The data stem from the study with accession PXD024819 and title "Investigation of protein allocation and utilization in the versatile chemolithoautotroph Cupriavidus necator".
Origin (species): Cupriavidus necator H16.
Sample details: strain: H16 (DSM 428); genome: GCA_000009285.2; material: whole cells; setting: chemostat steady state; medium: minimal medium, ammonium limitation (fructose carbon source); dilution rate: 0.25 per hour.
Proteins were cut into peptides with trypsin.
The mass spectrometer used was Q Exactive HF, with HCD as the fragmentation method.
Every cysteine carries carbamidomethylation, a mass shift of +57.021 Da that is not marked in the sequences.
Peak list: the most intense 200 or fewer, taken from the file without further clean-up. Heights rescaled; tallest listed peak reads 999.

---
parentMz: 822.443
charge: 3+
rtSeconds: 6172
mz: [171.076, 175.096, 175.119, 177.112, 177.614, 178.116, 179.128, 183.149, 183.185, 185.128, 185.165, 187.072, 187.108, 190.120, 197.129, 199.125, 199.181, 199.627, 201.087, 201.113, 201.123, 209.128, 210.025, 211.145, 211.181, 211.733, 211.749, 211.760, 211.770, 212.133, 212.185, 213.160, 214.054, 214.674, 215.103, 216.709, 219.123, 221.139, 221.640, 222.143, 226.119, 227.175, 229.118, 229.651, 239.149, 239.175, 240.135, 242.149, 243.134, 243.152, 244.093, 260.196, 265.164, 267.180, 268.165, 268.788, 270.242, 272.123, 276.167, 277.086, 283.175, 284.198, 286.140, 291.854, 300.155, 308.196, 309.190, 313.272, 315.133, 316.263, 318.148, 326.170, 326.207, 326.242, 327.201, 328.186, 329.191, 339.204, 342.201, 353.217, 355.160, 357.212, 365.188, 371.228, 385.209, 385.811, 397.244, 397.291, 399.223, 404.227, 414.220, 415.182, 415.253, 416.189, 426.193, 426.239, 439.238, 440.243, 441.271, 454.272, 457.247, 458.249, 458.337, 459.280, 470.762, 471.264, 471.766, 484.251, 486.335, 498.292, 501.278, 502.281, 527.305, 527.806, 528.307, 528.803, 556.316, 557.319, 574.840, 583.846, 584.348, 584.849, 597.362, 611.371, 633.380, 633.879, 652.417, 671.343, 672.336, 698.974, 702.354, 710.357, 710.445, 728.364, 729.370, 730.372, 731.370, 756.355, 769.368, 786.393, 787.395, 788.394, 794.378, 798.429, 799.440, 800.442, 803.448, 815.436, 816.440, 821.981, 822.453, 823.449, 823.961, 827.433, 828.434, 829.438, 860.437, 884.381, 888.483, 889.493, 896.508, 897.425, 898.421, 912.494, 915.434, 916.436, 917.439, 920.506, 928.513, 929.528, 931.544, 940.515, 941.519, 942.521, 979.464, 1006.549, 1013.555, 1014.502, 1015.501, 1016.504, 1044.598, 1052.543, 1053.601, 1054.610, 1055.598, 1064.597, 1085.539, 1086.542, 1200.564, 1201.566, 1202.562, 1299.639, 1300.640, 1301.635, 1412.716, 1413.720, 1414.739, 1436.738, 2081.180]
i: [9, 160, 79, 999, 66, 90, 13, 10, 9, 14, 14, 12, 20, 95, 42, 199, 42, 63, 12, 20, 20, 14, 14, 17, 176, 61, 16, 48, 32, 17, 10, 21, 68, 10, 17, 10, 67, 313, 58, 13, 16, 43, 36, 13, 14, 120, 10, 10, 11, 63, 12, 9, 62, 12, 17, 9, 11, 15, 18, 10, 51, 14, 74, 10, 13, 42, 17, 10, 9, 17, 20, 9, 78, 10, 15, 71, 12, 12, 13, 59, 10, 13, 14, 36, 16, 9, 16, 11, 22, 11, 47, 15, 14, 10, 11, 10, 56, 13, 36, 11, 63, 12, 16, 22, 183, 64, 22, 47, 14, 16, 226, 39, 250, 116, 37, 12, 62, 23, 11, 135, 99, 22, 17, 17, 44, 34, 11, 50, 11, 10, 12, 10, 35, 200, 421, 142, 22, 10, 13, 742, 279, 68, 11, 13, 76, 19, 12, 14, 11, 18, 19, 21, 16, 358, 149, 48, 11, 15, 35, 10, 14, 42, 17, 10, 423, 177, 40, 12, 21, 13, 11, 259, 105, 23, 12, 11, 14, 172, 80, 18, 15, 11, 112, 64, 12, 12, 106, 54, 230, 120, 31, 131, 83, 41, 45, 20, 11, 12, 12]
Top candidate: (+26)-VLSMVDGVLLLVDAVEGPMPQTR 80%
Ions assigned: [(175.119, "y1"), (276.167, "y2"), (404.227, "y3"), (501.278, "y4"), (729.370, "y6"), (365.188, "y6²⁺"), (786.393, "y7"), (915.434, "y8"), (1014.502, "y9"), (1085.539, "y10"), (1200.564, "y11"), (1299.639, "y12"), (1412.716, "y13"), (239.175, "b2"), (326.207, "b3"), (457.247, "b4"), (556.316, "b5"), (671.343, "b6"), (728.364, "b7"), (827.433, "b8"), (940.515, "b9"), (1053.601, "b10"), (484.251, "y4-NH3"), (769.368, "y7-NH3"), (897.425, "y8-H2O"), (308.196, "b3-H2O"), (439.238, "b4-H2O"), (710.357, "b7-H2O"), (211.181, "a2"), (799.440, "a8"), (185.165, "int. VL-CO"), (187.072, "int. DA"), (187.108, "int. VD-CO"), (199.181, "int. LL-CO"), (201.123, "int. LS"), (213.160, "int. VL"), (215.103, "int. VD"), (226.119, "int. PQ"), (227.175, "int. LL"), (229.118, "int. VE"), (272.123, "int. VDG"), (286.140, "int. VDA"), (300.155, "int. AVE"), (318.148, "int. SMV"), (326.242, "int. VLL"), (328.186, "int. LVD"), (385.209, "int. DGVL"), (399.223, "int. LVDA"), (415.182, "int. DAVE"), (441.271, "int. LLVD"), (329.191, "int. LVD+i"), (440.243, "b4-H2O+i"), (458.249, "b4+i"), (502.281, "y4+i"), (557.319, "b5+i"), (730.372, "y6+i"), (731.370, "y6+2i"), (787.395, "y7+i"), (788.394, "y7+2i"), (800.442, "a8+i"), (828.434, "b8+i"), (829.438, "b8+2i"), (898.421, "y8-H2O+i"), (916.436, "y8+i"), (917.439, "y8+2i"), (941.519, "b9+i"), (942.521, "b9+2i"), (1015.501, "y9+i"), (1016.504, "y9+2i"), (1054.610, "b10+i"), (1086.542, "y10+i"), (1201.566, "y11+i"), (1202.562, "y11+2i"), (1300.640, "y12+i"), (1301.635, "y12+2i"), (1413.720, "y13+i")]